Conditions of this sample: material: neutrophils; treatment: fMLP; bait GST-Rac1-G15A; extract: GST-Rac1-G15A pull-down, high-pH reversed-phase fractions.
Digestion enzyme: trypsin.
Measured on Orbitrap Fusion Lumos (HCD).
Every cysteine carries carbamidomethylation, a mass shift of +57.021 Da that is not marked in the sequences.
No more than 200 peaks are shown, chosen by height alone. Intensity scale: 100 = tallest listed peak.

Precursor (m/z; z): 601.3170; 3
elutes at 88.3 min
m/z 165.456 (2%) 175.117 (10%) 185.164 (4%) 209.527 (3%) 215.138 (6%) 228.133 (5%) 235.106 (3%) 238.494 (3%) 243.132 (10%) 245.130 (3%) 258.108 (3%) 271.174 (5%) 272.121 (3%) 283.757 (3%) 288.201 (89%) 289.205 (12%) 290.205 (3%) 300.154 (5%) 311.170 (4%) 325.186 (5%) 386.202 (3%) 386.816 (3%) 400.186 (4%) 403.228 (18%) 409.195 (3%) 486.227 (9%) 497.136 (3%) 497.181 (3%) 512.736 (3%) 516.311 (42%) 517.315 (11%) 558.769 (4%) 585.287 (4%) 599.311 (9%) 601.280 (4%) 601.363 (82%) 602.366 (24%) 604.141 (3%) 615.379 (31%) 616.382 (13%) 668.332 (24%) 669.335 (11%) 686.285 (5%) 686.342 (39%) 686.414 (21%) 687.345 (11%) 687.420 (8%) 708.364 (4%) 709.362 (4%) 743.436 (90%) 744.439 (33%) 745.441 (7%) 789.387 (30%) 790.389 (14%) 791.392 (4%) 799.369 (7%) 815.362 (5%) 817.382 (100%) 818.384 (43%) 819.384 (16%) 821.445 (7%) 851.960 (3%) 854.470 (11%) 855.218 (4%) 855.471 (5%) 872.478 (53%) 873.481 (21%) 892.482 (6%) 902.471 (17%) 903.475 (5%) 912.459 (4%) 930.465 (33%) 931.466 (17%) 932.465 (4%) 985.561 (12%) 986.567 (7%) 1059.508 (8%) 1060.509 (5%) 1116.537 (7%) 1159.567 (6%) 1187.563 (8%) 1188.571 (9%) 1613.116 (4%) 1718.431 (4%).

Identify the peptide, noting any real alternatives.
ERAEISMLEGAVLDIR, firm

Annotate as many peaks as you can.
175.117 -> y1+, 288.201 -> y2+, 403.228 -> y3+, 516.311 -> y4+, 615.379 -> y5+, 686.414 -> y6+, 743.436 -> y7+, 872.478 -> y8+, 985.561 -> y9+, 486.227 -> b4+, 599.311 -> b5+, 686.342 -> b6+, 817.382 -> b7+, 409.195 -> b7++, 930.465 -> b8+, 1059.508 -> b9+, 1116.537 -> b10+, 558.769 -> b10++, 1187.563 -> b11+, 271.174 -> y2-NH3+, 386.202 -> y3-NH3+, 854.470 -> y8-H2O+, 235.106 -> b4-NH3++, 668.332 -> b6-H2O+, 799.369 -> b7-H2O+, 400.186 -> b7-H2O++, 912.459 -> b8-H2O+, 585.287 -> b11-H2O++, 789.387 -> a7+, 902.471 -> a8+, 1159.567 -> a11+, 215.138 -> EI-CO internal, 228.133 -> GAV internal, 243.132 -> EI internal, 245.130 -> ML internal, 258.108 -> EGA internal, 300.154 -> LEG internal, 289.205 -> y2+ iso1, 290.205 -> y2+ iso2, 517.315 -> y4+ iso1, 616.382 -> y5+ iso1, 669.335 -> b6-H2O+ iso1, 687.345 -> b6+ iso1, 687.420 -> y6+ iso1, 744.439 -> y7+ iso1, 745.441 -> y7+ iso2, 790.389 -> a7+ iso1, 791.392 -> a7+ iso2, 818.384 -> b7+ iso1, 819.384 -> b7+ iso2, 855.471 -> y8-H2O+ iso1, 873.481 -> y8+ iso1, 903.475 -> a8+ iso1, 931.466 -> b8+ iso1, 932.465 -> b8+ iso2, 986.567 -> y9+ iso1, 1060.509 -> b9+ iso1, 1188.571 -> b11+ iso1

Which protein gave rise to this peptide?
Glutathione S-transferase class-mu 26 kDa isozyme (P08515, Schistosoma japonicum), residues 88 to 103.

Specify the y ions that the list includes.
y1, y2, y3, y4, y5, y6, y7, y8 and y9.

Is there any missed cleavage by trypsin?
1 missed: after R2.

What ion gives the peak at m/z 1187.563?
Peak m/z 1187.563 -> b11+: the first 11 residues (ERAEISMLEGA), charge 1+.